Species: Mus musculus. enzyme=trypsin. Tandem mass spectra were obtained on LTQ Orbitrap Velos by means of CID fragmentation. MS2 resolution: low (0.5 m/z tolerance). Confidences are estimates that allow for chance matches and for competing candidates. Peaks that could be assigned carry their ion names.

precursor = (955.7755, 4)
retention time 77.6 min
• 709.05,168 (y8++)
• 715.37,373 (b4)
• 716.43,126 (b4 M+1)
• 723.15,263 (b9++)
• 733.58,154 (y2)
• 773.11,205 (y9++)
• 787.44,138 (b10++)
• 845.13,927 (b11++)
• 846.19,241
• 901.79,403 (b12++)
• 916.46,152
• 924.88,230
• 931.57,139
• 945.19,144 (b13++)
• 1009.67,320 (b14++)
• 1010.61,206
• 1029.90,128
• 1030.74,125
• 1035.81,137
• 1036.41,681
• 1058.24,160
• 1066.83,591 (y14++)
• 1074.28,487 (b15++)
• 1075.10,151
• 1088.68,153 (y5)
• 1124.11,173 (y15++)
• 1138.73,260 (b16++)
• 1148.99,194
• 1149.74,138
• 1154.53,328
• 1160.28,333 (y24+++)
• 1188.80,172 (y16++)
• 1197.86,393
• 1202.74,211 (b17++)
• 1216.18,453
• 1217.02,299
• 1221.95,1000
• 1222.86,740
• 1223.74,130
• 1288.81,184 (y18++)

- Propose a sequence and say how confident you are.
  [+229.1629]-LQEDATK[+229.1629]AEEDLSEEEQSQLNQLK[+229.1629]K[+229.1629]
Est. probability: 99%

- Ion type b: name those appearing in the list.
  b4, b9, b10, b11, b12, b13, b14, b15, b16 and b17.

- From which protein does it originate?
  Nitric oxide-associated protein 1 (Noa1, Q9JJG9), residues 409 to 433.

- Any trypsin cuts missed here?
  2; cleavage was missed after K7 and K24.